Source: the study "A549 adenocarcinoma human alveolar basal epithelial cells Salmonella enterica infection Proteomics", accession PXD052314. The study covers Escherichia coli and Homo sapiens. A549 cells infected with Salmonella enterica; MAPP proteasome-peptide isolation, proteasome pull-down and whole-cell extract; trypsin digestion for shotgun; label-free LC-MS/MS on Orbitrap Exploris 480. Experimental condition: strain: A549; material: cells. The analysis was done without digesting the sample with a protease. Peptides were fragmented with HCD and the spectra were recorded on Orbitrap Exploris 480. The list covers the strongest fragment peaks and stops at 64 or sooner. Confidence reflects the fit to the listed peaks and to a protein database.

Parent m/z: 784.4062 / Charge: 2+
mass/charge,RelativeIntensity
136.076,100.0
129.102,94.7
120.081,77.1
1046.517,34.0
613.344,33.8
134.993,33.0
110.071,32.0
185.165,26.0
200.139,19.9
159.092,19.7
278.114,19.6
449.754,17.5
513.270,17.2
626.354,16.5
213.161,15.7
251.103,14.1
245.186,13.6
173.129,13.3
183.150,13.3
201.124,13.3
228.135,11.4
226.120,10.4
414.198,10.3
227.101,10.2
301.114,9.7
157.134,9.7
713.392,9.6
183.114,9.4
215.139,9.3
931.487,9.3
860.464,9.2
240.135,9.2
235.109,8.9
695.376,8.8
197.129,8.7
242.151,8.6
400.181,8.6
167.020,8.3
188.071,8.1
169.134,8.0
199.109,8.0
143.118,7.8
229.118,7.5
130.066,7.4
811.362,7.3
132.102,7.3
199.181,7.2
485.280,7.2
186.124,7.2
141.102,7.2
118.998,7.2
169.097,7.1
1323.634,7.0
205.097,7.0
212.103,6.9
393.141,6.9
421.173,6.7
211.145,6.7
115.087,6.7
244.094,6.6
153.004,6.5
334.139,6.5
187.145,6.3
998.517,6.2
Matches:
- IVGDQISFADYNLL, confident
Mods: none | Calculated monoisotopic mass: 1566.7930 Da | Precursor error: +3.1 ppm | Bonds covered: 9 of 13 | Protein's organism: Homo sapiens | Stretches of unproven order: I1-V2, G3-Q5, Y11-N12
Marked peaks: imm. Y at 136.076 | imm. F at 120.081 | b10+ at 1046.517 | a2+ at 185.165 | b5+ at 513.270 | b6+ at 626.354 | b2+ at 213.161 | y2+ at 245.186 | int(GDQI) at 414.198 | int(GDQ) at 301.114 | b7+ at 713.392 | b9+ at 931.487 | b8+ at 860.464 | b7-H2O+ at 695.376 | int(VGDQ) at 400.181 | y1+ at 132.102 | b12+ at 1323.634 | int(DYN) at 393.141 | int(SFAD) at 421.173 | int(FAD) at 334.139